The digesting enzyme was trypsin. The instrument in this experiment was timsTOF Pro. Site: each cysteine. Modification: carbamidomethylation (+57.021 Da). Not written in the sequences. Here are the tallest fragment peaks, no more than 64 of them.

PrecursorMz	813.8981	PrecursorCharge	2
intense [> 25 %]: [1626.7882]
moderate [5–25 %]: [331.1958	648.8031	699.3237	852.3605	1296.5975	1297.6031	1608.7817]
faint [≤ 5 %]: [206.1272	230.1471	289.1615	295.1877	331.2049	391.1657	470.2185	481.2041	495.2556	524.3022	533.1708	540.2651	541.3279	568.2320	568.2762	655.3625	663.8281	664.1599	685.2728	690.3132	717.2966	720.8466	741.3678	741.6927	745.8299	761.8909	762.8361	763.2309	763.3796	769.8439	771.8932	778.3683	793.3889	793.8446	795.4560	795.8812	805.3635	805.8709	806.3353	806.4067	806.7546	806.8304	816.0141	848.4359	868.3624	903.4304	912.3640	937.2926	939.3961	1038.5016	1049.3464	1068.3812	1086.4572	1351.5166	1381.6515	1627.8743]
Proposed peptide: TKTPIFSHFSSSCK (0.99)
Theoretical neutral mass: 1625.7872 Da
Mass error: -3.4 ppm
Explained intensity: 61%
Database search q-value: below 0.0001
Neutral mass: 1625.782 Da
Order not shown by the fragments: P4-I5, H8-F9, S11-K14
Explained peaks:
b2 230.1471
b3 331.1958
y4 481.2041
b5-NH3 524.3022
b5 541.3279
y5 568.2320
y11++ 648.8031
y12-H2O++ 690.3132
y12++ 699.3237
y13++ 763.3796
y7 852.3605
y8 939.3961
y9 1086.4572
y11 1296.5975
prec 1626.7882